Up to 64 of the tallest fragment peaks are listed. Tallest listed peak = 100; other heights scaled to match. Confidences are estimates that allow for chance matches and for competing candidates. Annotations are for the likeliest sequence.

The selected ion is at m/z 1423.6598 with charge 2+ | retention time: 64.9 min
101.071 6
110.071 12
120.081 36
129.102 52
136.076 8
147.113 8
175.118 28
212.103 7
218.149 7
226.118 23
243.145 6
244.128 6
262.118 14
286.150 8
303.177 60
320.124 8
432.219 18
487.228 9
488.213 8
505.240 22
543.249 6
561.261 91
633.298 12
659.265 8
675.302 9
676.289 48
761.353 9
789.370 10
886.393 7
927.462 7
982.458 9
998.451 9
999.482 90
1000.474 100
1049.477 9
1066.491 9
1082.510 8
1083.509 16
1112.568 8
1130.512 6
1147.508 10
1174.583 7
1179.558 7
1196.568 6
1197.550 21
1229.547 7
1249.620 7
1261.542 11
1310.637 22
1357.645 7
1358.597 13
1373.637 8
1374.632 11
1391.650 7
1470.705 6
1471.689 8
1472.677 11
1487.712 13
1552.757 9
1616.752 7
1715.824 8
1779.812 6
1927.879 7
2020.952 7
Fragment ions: {"y1+": 175.118, "y2+": 303.177, "y3+": 432.219, "y4+": 561.261, "y5+": 676.289, "y6+": 789.370, "y8+": 1000.474, "y9+": 1147.508, "y10+": 1261.542, "y11+": 1374.632, "y12+": 1487.712, "y13+": 1616.752, "y14+": 1779.812, "b2+": 262.118, "b4+": 505.240, "b5+": 633.298, "b6+": 761.353, "b9+": 1066.491, "b10+": 1229.547, "b11+": 1358.597, "b12+": 1471.689, "y2-NH3+": 286.150, "y4-H2O+": 543.249, "y5-NH3+": 659.265, "y7-NH3+": 886.393, "y8-H2O+": 982.458, "y9-CH4SO+": 1083.509, "y10-CH4SO+": 1197.550, "y11-CH4SO+": 1310.637, "y13-CH4SO+": 1552.757, "y14-CH4SO+": 1715.824, "y17-CH4SO+": 2020.952, "b4-H2O+": 487.228, "b4-NH3+": 488.213, "int. PN": 212.103, "int. NK": 243.145, "int. KD": 244.128, "imm Q": 101.071, "imm F": 120.081, "imm Y": 136.076}
Sequences that fit:
1) FNKDQQSAFYEILNM[Oxidation]PNLN[Deamidated]EEQR with an M+1 precursor (prob. 0.90)
Elemental formula: C123H185N33O43S
Calculated mass: 2844.3025 Da
Matched intensity: 68%
From protein: Immunoglobulin G-binding protein A (spa, P38507)
Order taken from the database: F1-N2, K3-D4, S7-F9, P16-N17

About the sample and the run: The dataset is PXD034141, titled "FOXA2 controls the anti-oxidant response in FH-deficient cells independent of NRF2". The biological source of the sample is Mus musculus. Experimental condition: strain: Fh1-/- clone 1 cell line; material: cells; genotype: Fh1 knockout; treatment: normal IgG pull-down; time: 48 hours culture; extract: RIME immunoprecipitation, on-bead tryptic digest. The protease here was trypsin. For these measurements the instrument was Q Exactive HF and fragmentation was done by HCD.